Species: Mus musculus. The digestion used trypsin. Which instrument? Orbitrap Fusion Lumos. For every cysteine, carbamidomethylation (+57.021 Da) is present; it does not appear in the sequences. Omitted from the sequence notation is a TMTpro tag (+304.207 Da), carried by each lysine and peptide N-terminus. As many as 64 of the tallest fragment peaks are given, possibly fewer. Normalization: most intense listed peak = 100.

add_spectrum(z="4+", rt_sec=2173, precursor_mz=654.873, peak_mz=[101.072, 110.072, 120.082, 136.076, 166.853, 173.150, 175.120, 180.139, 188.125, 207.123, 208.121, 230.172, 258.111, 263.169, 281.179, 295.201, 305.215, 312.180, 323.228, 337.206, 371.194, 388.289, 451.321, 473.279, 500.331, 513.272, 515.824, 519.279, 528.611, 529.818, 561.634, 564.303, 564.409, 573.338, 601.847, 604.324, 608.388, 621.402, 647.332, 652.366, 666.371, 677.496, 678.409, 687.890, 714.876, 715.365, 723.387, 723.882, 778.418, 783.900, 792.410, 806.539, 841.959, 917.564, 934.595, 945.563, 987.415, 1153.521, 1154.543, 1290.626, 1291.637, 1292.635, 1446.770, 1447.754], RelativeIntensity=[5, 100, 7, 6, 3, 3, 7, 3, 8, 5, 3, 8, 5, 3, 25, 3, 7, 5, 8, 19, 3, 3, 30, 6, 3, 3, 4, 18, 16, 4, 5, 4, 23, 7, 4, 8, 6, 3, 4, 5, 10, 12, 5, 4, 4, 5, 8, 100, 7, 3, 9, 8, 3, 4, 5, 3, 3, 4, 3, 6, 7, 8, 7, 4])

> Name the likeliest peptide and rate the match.
RLEQNLSGEDHVQELLK, 99%

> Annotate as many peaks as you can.
b10²⁺ 723.882, imm H 110.072, y1 451.321, y2 564.409, b11³⁺ 528.611, y3 677.496, b9²⁺ 666.371, b11²⁺ 792.410, y4 806.539, b13³⁺ 604.324, b7²⁺ 573.338, b10 1446.770, whole tag 305.215, b5²⁺ 473.279, internal EQ 258.111, b10-NH3²⁺ 715.365, imm Q 101.072, b12³⁺ 561.634, y5 934.595, b6²⁺ 529.818, b14³⁺ 647.332, y5-NH3 917.564, b8²⁺ 601.847, b10-H2O²⁺ 714.876, b5 945.563, b12²⁺ 841.959, b11-NH3²⁺ 783.900, internal LEQ 371.194

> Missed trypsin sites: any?
It contains 1, located after R1.

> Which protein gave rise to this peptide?
Golgin subfamily A member 1 (Golga1, Q9CW79), residues 306 to 322.

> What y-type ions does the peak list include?
y1, y2, y3, y4 and y5.